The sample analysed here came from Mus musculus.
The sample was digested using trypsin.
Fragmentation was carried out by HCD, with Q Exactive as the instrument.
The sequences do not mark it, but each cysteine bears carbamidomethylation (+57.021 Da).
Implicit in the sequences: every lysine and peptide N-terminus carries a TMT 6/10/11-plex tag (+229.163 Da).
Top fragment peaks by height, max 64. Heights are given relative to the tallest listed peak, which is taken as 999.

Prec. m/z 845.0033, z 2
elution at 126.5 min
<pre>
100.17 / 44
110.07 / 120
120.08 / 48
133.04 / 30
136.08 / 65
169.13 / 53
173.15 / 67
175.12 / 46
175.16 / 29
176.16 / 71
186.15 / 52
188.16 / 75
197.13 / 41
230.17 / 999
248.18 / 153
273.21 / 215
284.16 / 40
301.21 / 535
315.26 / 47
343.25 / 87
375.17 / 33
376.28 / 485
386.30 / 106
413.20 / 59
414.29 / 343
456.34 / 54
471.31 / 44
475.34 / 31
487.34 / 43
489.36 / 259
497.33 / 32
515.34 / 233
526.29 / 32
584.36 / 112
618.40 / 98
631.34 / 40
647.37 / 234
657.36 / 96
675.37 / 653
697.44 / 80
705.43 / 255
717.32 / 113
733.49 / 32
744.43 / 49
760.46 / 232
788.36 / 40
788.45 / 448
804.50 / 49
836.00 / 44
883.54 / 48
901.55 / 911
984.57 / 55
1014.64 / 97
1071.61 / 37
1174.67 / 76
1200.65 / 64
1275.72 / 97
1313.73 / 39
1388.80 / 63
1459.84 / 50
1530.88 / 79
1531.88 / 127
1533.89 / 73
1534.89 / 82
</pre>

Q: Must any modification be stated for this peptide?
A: The answer is no.

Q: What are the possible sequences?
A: ALTCIPVSELK, probability 99%

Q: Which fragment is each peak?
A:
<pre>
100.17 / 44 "unassigned"
110.07 / 120 "unassigned"
120.08 / 48 "unassigned"
133.04 / 30 "imm C(cam)"
136.08 / 65 "unassigned"
169.13 / 53 "internal PV-28"
173.15 / 67 "unassigned"
175.12 / 46 "unassigned"
175.16 / 29 "unassigned"
176.16 / 71 "unassigned"
186.15 / 52 "unassigned"
188.16 / 75 "unassigned"
197.13 / 41 "internal PV"
230.17 / 999 "cleaved tag"
248.18 / 153 "unassigned"
273.21 / 215 "a1"
284.16 / 40 "internal PVS"
301.21 / 535 "b1"
315.26 / 47 "unassigned"
343.25 / 87 "unassigned"
375.17 / 33 "internal LTC"
376.28 / 485 "y1"
386.30 / 106 "a2"
413.20 / 59 "internal PVSE"
414.29 / 343 "b2"
456.34 / 54 "unassigned"
471.31 / 44 "unassigned"
475.34 / 31 "unassigned"
487.34 / 43 "a3"
489.36 / 259 "y2"
497.33 / 32 "b3-18"
515.34 / 233 "b3"
526.29 / 32 "internal PVSEL"
584.36 / 112 "unassigned"
618.40 / 98 "y3"
631.34 / 40 "unassigned"
647.37 / 234 "a4"
657.36 / 96 "b4-18"
675.37 / 653 "b4"
697.44 / 80 "unassigned"
705.43 / 255 "y4"
717.32 / 113 "unassigned"
733.49 / 32 "unassigned"
744.43 / 49 "unassigned"
760.46 / 232 "a5"
788.36 / 40 "unassigned"
788.45 / 448 "b5"
804.50 / 49 "y5"
836.00 / 44 "parent-18^2"
883.54 / 48 "y6-18"
901.55 / 911 "y6"
984.57 / 55 "b7"
1014.64 / 97 "y7"
1071.61 / 37 "b8"
1174.67 / 76 "y8"
1200.65 / 64 "b9"
1275.72 / 97 "y9"
1313.73 / 39 "b10"
1388.80 / 63 "y10"
1459.84 / 50 "unassigned"
1530.88 / 79 "unassigned"
1531.88 / 127 "unassigned"
1533.89 / 73 "unassigned"
1534.89 / 82 "unassigned"
</pre>

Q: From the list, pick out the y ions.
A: y1, y2, y3, y4, y5, y6, y7, y8, y9 and y10.

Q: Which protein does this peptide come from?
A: Peptide-N(4)-(N-acetyl-beta-glucosaminyl)asparagine amidase (Ngly1, Q9JI78), residues 191 to 201.

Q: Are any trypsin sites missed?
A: None present.

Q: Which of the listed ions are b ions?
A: b1, b2, b3, b4, b5, b7, b8, b9 and b10.